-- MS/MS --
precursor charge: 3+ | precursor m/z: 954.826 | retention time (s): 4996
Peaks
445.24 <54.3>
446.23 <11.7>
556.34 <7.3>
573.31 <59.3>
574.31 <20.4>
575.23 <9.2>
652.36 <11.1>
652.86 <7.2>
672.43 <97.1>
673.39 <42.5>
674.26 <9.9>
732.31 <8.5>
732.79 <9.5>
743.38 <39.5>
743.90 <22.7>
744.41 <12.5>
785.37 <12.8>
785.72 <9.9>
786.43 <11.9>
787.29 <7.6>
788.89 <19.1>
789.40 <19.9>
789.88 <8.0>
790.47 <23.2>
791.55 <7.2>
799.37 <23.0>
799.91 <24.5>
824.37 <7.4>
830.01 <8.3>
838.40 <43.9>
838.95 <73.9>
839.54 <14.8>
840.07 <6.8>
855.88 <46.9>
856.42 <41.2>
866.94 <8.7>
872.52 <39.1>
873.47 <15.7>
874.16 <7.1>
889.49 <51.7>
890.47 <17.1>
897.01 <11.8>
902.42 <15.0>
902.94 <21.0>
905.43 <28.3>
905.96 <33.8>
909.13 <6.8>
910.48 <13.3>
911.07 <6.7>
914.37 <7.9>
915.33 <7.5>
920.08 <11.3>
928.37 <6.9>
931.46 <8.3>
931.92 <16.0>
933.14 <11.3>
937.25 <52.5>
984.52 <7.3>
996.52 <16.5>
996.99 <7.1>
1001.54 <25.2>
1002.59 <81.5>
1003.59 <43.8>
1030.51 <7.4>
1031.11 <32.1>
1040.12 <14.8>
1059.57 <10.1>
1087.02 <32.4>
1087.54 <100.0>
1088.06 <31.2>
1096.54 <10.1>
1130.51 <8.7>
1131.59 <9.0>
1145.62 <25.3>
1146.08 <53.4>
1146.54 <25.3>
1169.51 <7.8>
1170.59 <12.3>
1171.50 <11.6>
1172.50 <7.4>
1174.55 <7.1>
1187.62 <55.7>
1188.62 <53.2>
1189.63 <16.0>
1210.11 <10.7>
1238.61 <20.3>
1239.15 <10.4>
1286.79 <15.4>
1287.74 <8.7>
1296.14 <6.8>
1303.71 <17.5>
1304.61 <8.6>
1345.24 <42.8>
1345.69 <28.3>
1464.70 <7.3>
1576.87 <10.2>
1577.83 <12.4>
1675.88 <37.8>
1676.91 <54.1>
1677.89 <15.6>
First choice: [+304.2071]-IEDGAVIGDEC[+57.0215]LVGEESIVQGNVR 90%
Mods: a TMTpro tag on the N-terminus and carbamidomethylation on C11 | Formula: C114[13C]7H201N31[15N]2O44S | Calculated mass: 2861.4401 Da | Intensity explained: 44% | Backbone bonds with an ion: 16 of 23 | Measured neutral mass: 2861.456 Da | Order not shown by the fragments: I1-A5, C11-L12, N22-R24
Assigned peaks:
445.24 → y4
446.23 → y4 isotope
556.34 → y5-NH3
573.31 → y5
574.31 → y5 isotope
672.43 → y6
673.39 → y6 isotope
785.37 → y7
788.89 → b12++
790.47 → b5
791.55 → b5 isotope
838.40 → b13++
866.94 → b14++
872.52 → y8
873.47 → y8 isotope
889.49 → b6
890.47 → b6 isotope
902.42 → y16++
1001.54 → y9
1002.59 → b7
1003.59 → b7 isotope
1030.51 → b17-H2O++
1059.57 → b8
1087.02 → b18-H2O++
1096.54 → b18++
1130.51 → y10
1145.62 → b19++
1169.51 → y11-H2O
1170.59 → y11-NH3
1174.55 → b9
1187.62 → y11
1238.61 → b21++
1303.71 → b10
1304.61 → b10 isotope
1576.87 → b12
1577.83 → b12 isotope
1675.88 → b13

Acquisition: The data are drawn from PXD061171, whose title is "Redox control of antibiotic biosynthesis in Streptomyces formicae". Taxon: Streptomyces formicae. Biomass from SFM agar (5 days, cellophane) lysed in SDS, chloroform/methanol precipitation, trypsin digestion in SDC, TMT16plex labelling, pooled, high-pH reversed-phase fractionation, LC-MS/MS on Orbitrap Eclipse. Conditions of this sample: material: whole-cell biomass; medium: SFM agar; time: 5 days growth. Protein cleavage by trypsin. Instrument used: Orbitrap Eclipse. Fragmentation used: CID. Fragment m/z values are accurate only to about 0.5.